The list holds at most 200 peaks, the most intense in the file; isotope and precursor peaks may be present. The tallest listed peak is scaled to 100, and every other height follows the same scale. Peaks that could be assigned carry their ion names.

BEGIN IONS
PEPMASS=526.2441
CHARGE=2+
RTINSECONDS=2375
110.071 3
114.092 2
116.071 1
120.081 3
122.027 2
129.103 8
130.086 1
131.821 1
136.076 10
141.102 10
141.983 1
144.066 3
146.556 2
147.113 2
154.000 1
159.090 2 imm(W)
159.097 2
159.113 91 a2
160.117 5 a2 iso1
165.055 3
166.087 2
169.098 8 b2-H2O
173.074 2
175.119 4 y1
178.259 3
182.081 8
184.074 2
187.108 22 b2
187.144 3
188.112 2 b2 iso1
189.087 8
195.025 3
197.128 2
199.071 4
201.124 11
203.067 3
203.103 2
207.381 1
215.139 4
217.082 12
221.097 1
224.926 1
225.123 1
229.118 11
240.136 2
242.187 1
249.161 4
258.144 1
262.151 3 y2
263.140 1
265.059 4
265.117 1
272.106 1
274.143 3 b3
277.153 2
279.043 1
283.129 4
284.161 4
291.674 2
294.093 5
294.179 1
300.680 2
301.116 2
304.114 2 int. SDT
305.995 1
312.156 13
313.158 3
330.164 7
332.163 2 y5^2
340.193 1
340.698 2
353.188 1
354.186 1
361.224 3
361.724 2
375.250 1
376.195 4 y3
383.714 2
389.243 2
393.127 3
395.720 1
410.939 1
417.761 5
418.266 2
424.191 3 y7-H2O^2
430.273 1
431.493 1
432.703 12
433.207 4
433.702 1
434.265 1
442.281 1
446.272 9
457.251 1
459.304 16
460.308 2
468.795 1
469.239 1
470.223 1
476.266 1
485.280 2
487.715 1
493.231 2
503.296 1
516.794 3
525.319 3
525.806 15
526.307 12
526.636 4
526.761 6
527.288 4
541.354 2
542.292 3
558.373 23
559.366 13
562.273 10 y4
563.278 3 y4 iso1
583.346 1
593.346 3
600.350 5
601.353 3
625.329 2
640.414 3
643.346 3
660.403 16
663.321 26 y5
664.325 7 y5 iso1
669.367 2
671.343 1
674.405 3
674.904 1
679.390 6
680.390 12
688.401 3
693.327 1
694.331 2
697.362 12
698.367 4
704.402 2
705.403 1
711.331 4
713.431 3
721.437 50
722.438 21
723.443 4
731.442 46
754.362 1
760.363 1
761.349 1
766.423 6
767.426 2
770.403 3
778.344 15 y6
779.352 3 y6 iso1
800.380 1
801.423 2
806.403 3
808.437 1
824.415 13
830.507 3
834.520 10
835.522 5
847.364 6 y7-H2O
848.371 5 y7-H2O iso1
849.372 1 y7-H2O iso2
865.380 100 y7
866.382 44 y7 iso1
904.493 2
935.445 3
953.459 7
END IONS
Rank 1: SVSDTWNSR (confident)
Molecular formula: C43H66N14O17 | Error: +0.6 ppm | Share of listed intensity explained: 36% | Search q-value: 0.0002 | Protein match: Microtubule-actin cross-linking factor 1, isoforms 1/2/3/4/5 (MACF1, Q9UPN3) | Residues: 3462-3470 | Taxon: Homo sapiens | Measured neutral mass: 1050.474 Da | Residues the ladder does not order: S1-V2

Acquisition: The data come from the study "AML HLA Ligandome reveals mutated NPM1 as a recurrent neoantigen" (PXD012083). Biological source: Homo sapiens. Recorded for this sample: clinical group: acute myeloid leukemia; extract: HLA-bound peptides (immunoprecipitation). No protease was used to prepare these peptides. The peptide ions were fragmented by HCD.